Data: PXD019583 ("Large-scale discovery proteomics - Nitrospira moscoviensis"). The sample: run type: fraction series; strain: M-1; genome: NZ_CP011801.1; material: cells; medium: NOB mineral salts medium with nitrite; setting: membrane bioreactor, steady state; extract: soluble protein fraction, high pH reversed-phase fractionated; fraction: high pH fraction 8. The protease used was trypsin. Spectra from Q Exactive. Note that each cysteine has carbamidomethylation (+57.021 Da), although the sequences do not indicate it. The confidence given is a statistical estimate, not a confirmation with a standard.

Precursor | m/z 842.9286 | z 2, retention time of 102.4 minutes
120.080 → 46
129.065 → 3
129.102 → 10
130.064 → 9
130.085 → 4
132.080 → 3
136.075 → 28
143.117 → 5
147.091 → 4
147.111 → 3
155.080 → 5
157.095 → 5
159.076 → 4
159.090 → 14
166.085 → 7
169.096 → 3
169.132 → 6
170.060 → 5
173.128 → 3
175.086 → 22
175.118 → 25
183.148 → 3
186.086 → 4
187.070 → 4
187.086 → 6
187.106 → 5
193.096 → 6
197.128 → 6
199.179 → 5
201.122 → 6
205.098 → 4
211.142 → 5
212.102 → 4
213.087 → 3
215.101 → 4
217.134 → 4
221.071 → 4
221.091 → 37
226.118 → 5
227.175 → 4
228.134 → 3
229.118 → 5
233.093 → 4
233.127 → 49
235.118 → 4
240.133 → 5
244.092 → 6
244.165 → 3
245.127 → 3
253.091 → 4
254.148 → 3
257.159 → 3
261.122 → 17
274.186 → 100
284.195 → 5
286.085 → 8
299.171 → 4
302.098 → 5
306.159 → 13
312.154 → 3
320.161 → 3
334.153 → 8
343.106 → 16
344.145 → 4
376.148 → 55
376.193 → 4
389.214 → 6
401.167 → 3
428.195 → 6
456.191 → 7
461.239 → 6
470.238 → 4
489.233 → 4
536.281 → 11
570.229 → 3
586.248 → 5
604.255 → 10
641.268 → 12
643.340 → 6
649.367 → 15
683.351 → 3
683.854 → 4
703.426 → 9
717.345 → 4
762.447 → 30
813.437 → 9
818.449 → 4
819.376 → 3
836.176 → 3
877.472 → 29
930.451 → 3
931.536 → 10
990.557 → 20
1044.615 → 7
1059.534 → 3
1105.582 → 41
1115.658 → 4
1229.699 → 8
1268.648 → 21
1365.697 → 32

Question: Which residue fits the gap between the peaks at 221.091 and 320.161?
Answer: Gap 99.070: valine (V), residue mass 99.068.

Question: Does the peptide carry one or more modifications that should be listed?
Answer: No, there is none to report.

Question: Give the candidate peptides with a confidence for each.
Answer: YGVPYDIDLLFDVR
P(correct): 99%
Could also be: none in contention

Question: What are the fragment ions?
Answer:
  175.12 y1
  274.19 y2
  389.21 y3
  536.28 y4
  649.37 y5
  762.45 y6
  877.47 y7
  990.56 y8
  1105.58 y9
  1268.65 y10
  1365.70 y11
  683.35 y11²⁺
  221.09 b2
  320.16 b3
  257.16 y2-NH3
  193.10 a2
  129.10 internal GV-CO
  157.10 internal GV
  169.13 internal VP-CO
  187.11 internal DV-CO
  197.13 internal VP
  199.18 internal LL-CO
  201.12 internal DI-CO
  215.10 internal DV
  227.18 internal LL
  229.12 internal DI
  233.13 internal PY-CO
  254.15 internal GVP
  261.12 internal PY
  344.15 internal DID
  376.15 internal PYD
  489.23 internal PYDI
  604.26 internal PYDID
  717.35 internal PYDIDL
  120.08 Imm-F
  136.08 Imm-Y
  683.85 y11²⁺ isotope